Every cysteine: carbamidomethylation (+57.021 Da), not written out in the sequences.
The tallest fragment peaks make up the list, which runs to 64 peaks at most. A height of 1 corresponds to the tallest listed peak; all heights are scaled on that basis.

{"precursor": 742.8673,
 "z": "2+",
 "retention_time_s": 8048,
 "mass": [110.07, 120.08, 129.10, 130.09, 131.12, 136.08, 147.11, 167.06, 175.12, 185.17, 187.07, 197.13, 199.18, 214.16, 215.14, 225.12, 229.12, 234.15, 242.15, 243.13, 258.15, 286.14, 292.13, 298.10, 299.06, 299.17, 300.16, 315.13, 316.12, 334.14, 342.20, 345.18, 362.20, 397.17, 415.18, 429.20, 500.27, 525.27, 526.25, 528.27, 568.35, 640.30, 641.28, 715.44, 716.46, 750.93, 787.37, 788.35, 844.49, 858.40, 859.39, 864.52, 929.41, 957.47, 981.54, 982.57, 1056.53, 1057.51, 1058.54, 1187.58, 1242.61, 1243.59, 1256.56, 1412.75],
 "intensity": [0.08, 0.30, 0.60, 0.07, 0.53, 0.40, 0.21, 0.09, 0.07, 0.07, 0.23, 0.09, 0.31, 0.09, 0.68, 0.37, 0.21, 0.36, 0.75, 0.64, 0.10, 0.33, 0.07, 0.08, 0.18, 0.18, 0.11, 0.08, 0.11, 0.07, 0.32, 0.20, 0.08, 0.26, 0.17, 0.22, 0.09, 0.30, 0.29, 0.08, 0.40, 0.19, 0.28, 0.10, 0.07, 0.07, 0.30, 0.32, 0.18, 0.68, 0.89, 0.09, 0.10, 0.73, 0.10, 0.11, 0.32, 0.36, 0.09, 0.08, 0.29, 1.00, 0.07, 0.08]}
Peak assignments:
  147.11 y1 +K
  234.15 y2 +S
  362.20 y3 +Q
  525.27 y4 +Y
  640.30 y5 +D
  787.37 y6 +F
  858.40 y7 +A
  957.47 y8 +V
  1056.53 y9 +V
  1242.61 y11 +GE
  243.13 b2 +LQ[Deamidated]
  300.16 b3 +G
  429.20 b4 +E
  528.27 b5 +V
  129.10 y1-18
  130.09 y1-17
  345.18 y3-17
  225.12 b2-18
  215.14 a2
  500.27 a5
  286.14 internal GEV
  298.10 internal Q[Deamidated]GE-18
  316.12 internal Q[Deamidated]GE
  334.14 internal AFD
  415.18 internal Q[Deamidated]GEV
  120.08 F immonium
  136.08 Y immonium
What it could be:
1. LQ[Deamidated]GEVVAFDYQSK, 0.99
Molecular formula: C67H101N15O23; Precursor mass error: +0.4 ppm; Intensity explained: 49%; Bonds covered: 11 of 12; From protein: Protein LSM12 (LSM12, Q3MHD2); Location: 25-37; Measured neutral mass: 1483.720 Da; Stretches of unproven order: L1-Q2

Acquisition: Biological source: Homo sapiens. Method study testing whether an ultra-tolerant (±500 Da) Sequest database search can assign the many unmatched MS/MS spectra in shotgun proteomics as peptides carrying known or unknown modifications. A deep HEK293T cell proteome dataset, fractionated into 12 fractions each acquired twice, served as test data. Recorded for this sample: strain: HEK293T; material: cells; method: Q Exactive, data-dependent MS/MS. Digestion enzyme: trypsin. The experiment used HCD for fragmentation.